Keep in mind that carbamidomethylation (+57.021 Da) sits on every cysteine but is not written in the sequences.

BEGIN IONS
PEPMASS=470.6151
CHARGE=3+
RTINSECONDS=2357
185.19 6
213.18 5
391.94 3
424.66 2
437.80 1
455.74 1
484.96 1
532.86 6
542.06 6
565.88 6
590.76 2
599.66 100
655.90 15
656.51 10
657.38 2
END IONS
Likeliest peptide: VLDNGEVRPLAVK
Certainty: probable
Modifications: none | Formula: C62H108N18O19 | Calculated monoisotopic mass: 1408.8038 Da | Mass error: +13.9 ppm | Matched intensity: 84% | Cleavages seen: 4 of 12 | Neutral mass: 1408.823 Da
Peak assignments: y7 2+ at 391.94; y10 2+ at 542.06; y11 2+ at 599.66; y12 2+ at 655.90; b2 at 213.18; y10-H2O 2+ at 532.86; a2 at 185.19

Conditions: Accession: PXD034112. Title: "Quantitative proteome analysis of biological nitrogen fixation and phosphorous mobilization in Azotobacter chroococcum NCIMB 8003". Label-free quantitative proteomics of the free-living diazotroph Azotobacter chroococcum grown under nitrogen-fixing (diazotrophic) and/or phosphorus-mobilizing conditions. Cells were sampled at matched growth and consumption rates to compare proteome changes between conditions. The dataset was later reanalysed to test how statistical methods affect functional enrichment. Enzyme used for proteolysis: trypsin. The instrument in this experiment was Orbitrap Fusion; ions were fragmented by CID. Fragments were measured at unit resolution, so match them within 0.5 m/z.